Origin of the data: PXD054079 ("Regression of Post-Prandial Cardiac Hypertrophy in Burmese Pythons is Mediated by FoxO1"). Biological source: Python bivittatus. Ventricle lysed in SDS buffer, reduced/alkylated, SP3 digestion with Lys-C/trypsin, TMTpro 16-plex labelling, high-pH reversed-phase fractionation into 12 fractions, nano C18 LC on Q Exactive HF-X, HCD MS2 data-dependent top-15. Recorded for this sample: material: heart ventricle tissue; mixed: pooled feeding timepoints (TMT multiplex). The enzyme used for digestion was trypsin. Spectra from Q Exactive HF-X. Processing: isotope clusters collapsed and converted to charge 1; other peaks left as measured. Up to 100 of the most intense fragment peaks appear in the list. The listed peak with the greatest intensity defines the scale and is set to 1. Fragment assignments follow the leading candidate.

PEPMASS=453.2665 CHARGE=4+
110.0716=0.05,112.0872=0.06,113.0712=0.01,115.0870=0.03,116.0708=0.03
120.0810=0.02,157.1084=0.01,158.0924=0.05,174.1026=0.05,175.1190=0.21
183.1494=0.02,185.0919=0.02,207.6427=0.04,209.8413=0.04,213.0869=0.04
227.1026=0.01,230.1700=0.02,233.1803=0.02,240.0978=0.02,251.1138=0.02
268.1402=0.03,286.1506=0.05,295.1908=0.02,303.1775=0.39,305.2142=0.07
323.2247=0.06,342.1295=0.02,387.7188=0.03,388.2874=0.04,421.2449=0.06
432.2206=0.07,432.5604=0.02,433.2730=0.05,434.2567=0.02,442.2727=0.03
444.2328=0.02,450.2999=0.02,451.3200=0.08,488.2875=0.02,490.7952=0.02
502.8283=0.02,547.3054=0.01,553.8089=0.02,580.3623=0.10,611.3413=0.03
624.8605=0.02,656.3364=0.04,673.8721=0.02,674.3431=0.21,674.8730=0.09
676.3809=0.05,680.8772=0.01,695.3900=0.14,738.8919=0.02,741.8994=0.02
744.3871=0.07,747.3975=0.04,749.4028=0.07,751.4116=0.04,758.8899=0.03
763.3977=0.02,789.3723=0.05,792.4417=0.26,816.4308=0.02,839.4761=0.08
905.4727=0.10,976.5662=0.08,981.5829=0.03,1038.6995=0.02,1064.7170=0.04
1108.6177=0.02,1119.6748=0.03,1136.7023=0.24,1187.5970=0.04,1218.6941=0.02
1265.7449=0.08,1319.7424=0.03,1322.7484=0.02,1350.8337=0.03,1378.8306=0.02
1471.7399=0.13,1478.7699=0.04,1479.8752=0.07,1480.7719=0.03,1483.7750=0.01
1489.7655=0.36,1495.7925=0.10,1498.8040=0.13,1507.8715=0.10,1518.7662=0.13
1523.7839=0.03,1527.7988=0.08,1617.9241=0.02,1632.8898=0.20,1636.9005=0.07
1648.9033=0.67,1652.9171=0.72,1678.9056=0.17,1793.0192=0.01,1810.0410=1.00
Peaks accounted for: 175.1190 = y1; 303.1775 = y2; 432.2206 = y3; 674.3431 = y5; 789.3723 = y6; 611.3413 = y7²⁺; 433.2730 = b1; 295.1908 = b2²⁺; 1136.7023 = b4; 1265.7449 = b5; 1378.8306 = b6; 1507.8715 = b7; 157.1084 = y1-H2O; 158.0924 = y1-NH3; 286.1506 = y2-NH3; 656.3364 = y5-H2O; 680.8772 = y8-NH3²⁺; 502.8283 = b3-NH3²⁺; 1119.6748 = b4-NH3; 624.8605 = b5-NH3²⁺; 1617.9241 = b8-H2O; 1350.8337 = a6; 1479.8752 = a7; 1810.0410 = parent; 112.0872 = immonium R-NH3; 305.2142 = cleaved tag
Likeliest peptide: [+304.2071]-QRK[+304.2071]DELEQR
Probability correct: 99%
Close rivals: nothing close
Modifications: a TMTpro tag on the N-terminus and a TMTpro tag on K3
Formula: C64[13C]14H134N20[15N]4O24
Theoretical neutral mass: 1809.0354 Da
Matched intensity: 36%
Cleavages seen: 8 of 8
Neutral mass: 1809.037 Da